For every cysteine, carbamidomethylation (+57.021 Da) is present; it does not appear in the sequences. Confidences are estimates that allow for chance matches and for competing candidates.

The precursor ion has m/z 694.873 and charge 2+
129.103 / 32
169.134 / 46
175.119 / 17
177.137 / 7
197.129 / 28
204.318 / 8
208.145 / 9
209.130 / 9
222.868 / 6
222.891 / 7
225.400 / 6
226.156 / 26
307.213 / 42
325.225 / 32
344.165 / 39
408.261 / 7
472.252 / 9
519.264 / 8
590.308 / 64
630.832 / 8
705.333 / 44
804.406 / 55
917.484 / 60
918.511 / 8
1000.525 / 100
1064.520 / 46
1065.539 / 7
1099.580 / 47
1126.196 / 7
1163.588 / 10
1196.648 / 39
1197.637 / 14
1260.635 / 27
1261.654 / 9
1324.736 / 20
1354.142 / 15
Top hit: KPVM(+15.99)LVDACAIR (confidence 99%)
Modifications: oxidation on M4
Calculated monoisotopic mass: 1387.7316 Da
Protein's organism: Verticillium dahliae
Residues whose order the peaks leave open: C9-I11
Marked peaks:
internal-PV-CO	169.134
y1	175.119
internal-PV	197.129
b2-H2O	208.145
b2-NH3	209.130
b2	226.156
b3-H2O	307.213
b3	325.225
y6-H2O²⁺	344.165
b4-CH4SO	408.261
b4	472.252
y4	519.264
y5	590.308
y11²⁺	630.832
y6	705.333
y7	804.406
y8	917.484
y9-CH4SO	1000.525
y9	1064.520
y10	1163.588
y11-CH4SO	1196.648
y11	1260.635

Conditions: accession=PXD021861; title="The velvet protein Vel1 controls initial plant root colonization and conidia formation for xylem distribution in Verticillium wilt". The sample comes from Verticillium dahliae JR2. Sample conditions: strain: JR2; material: mycelium; medium: potato dextrose medium; time: 72 h growth; extract: GFP-Trap affinity pull-down. The digest was prepared with trypsin. Source instrument: Q Exactive HF. The peak lists were processed by MaxQuant, which moves fragments of known charge to their 1+ m/z.